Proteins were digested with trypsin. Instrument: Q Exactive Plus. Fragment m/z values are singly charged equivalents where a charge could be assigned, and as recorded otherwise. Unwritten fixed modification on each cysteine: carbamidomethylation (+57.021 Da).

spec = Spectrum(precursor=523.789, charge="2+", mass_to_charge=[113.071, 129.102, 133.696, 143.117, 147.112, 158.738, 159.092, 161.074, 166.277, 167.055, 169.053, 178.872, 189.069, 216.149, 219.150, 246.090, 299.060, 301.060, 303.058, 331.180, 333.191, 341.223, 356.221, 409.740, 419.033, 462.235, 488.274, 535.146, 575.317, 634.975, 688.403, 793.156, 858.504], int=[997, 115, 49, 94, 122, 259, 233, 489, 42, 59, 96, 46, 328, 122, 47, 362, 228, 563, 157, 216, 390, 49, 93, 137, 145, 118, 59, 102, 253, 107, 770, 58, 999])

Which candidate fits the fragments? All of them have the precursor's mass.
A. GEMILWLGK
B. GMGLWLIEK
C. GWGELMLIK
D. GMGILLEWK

Candidate D.

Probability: 0.99
Assignments: 129.102 [y1-H2O], 147.112 [y1], 159.092 [W immonium], 161.074 [a2], 189.069 [b2], 246.090 [b3], 333.191 [y2], 462.235 [y3], 575.317 [y4], 688.403 [y5], 858.504 [y7]